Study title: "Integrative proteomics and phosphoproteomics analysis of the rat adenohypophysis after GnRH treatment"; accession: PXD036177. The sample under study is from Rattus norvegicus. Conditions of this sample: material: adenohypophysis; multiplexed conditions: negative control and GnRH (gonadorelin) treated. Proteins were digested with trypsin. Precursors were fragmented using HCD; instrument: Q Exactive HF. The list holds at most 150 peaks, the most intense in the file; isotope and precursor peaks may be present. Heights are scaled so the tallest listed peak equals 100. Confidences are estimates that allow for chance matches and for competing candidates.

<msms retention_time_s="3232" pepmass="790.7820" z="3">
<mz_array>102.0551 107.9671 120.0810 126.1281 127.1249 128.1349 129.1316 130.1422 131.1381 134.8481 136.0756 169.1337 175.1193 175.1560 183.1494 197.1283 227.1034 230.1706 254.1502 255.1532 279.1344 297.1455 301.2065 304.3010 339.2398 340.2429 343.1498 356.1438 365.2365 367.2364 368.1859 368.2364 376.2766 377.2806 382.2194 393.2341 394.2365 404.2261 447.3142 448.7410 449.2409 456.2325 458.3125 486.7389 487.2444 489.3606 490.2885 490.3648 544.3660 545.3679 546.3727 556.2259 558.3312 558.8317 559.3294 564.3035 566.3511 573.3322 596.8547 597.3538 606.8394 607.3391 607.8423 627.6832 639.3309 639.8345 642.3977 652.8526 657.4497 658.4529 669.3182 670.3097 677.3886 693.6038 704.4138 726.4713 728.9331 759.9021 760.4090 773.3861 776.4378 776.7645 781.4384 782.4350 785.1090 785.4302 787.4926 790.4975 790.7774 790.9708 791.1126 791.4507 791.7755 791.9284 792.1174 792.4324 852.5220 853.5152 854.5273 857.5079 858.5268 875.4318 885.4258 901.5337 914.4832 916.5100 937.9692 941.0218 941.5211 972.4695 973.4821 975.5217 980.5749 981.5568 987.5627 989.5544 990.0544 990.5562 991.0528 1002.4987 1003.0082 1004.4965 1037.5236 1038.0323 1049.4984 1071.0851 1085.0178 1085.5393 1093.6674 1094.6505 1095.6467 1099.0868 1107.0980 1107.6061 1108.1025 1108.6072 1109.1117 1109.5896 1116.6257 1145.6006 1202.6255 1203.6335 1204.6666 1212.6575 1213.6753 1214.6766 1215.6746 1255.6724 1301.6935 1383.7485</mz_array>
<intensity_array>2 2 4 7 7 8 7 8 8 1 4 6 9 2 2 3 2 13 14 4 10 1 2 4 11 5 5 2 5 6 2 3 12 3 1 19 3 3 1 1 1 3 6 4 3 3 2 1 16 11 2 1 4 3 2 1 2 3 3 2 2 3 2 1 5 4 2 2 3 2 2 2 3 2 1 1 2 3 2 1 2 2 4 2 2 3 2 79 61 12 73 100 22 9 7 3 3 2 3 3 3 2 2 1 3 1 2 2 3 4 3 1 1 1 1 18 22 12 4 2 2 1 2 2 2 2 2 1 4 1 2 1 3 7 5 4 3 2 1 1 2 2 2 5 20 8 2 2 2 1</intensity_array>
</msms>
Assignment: [+229.1629]-YPPPTELLDLQPLPVSALR, carrying a sodium ion in place of a proton (+21.982 Da) at an undetermined site, 90%
Protein match: U5 small nuclear ribonucleoprotein 200 kDa helicase (Snrnp200, F1LNJ2)
Organism: Rattus norvegicus
Assignments:
y1: 175.1193
y6: 642.3977
y8: 852.5220
y9: 980.5749
y10: 1093.6674
y13++: 728.9331
y17++: 941.0218
y17+++: 627.6832
y18++: 989.5544
b1: 393.2341
b2: 490.2885
b5: 785.4302
b6: 914.4832
y11-H2O: 1212.6575
y11-NH3: 1213.6753
y11-H2O++: 606.8394
y11-NH3++: 607.3391
a1: 365.2365
precursor-NH3+++: 785.1090
precursor+++: 790.7774
imm E: 102.0551
imm Y: 136.0756
cleaved tag: 230.1706
tag reporter: 126.1281
tag reporter: 127.1249
tag reporter: 128.1349
tag reporter: 129.1316
tag reporter: 130.1422
tag reporter: 131.1381
b1 isotope: 394.2365
y11-NH3++ isotope: 607.8423
precursor+++ isotope: 791.1126
precursor+++ 2nd isotope: 791.4507
y17++ isotope: 941.5211
y18++ isotope: 990.0544
y18++ 2nd isotope: 990.5562
y18++ 3rd isotope: 991.0528
y11-NH3 isotope: 1214.6766
y11-NH3 2nd isotope: 1215.6746